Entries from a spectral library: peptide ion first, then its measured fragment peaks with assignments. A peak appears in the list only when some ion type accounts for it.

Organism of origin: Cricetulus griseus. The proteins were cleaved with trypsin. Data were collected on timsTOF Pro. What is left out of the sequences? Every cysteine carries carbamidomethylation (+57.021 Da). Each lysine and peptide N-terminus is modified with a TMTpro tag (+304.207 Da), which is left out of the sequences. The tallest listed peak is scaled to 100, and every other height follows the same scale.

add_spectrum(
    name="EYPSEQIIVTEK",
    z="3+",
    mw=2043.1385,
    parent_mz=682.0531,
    peak_list=[(597.319,100,"b2"),(1038.508,73,"b6"),(910.442,63,"b5"),(781.404,52,"b4"),(136.075,43,"imm(Y)"),(580.359,36,"y2"),(763.391,26,"b4-H2O"),(434.258,26,"b1"),(451.320,26,"y1"),(780.475,23,"y4"),(893.570,20,"y5"),(892.446,18,"b5-H2O"),(882.453,13,"a5"),(569.326,11,"a2"),(1151.587,8,"b7"),(694.375,7,"b3"),(753.407,7,"a4"),(305.216,5,"cleaved tag"),(562.352,4,"y2-H2O"),(406.266,3,"a1"),(875.556,2,"y5-H2O")]
)
Match probability: 0.99

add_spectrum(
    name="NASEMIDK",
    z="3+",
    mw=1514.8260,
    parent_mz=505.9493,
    peak_list=[(706.364,100,"b4"),(678.371,81,"a4"),(419.257,79,"b1"),(577.324,78,"b3"),(566.346,65,"y2"),(490.293,61,"b2"),(559.312,31,"b3-H2O"),(462.298,29,"a2"),(549.327,16,"a3"),(451.320,15,"y1"),(104.053,11,"imm(M)"),(837.403,10,"b5"),(548.340,7,"y2-H2O")]
)
Match probability: 0.99

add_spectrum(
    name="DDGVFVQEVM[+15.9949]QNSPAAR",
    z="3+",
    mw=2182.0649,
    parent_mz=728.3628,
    peak_list=[(120.082,100,"imm(F)"),(691.357,78,"b4"),(838.427,66,"b5"),(743.379,22,"y7"),(592.290,22,"b3"),(663.361,18,"a4"),(175.121,17,"y1"),(937.497,17,"b6"),(890.418,15,"y8"),(826.414,15,"y8-CH4SO"),(501.277,11,"y5"),(925.486,10,"y9-CH4SO"),(989.481,9,"y9"),(615.317,9,"y6"),(414.242,8,"y4"),(726.356,5,"y7-NH3"),(535.267,4,"b2"),(1182.588,4,"y11-CH4SO"),(909.495,3,"a6"),(305.217,3,"cleaved tag"),(1118.536,3,"y10")]
)
Match probability: 0.99